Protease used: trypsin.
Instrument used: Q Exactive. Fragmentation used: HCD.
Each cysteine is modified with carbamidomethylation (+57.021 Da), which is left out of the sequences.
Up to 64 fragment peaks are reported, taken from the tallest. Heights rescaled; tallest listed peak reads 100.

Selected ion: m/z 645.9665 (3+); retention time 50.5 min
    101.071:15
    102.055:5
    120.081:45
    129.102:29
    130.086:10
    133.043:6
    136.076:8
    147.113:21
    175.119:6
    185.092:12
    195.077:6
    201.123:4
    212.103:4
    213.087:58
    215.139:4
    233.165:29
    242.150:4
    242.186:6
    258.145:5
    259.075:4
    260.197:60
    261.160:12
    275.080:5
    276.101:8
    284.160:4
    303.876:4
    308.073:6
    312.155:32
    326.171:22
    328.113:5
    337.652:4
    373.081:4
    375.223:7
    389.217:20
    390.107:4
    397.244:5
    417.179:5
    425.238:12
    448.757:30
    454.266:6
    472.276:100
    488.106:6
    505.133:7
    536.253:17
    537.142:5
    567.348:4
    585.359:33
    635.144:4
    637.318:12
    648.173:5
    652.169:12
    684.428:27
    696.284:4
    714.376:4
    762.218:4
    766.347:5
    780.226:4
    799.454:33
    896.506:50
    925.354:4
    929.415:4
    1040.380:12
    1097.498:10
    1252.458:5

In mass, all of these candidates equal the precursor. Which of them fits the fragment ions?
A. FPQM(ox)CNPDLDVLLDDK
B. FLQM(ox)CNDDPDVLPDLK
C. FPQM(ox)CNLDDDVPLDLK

B, which is FLQM(ox)CNDDPDVLPDLK. Matched b and y fragment ions: 1 for A, 16 for B and 7 for C.

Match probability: 99%
Fragment matches:
101.071  Q immonium
120.081  F immonium
129.102  y1-H2O
130.086  y1-NH3
133.043  C(cam) immonium
147.113  y1
185.092  int. DP-CO
213.087  int. DP
233.165  a2
242.150  int. LQ
242.186  y2-H2O
260.197  y2
261.160  b2
275.080  int. CN
276.101  int. QM(ox)
308.073  int. M(ox)C
312.155  int. PDV
326.171  int. LPD
328.113  int. DDP
375.223  y3
389.217  b3
390.107  int. CND
425.238  int. PDVL
448.757  y8++
454.266  y4-H2O
472.276  y4
505.133  int. CNDD
536.253  b4
537.142  int. M(ox)CND
567.348  y5-H2O
585.359  y5
637.318  int. PDVLPD
684.428  y6
696.284  b5
799.454  y7
896.506  y8
925.354  b7
1040.380  b8
1252.458  b10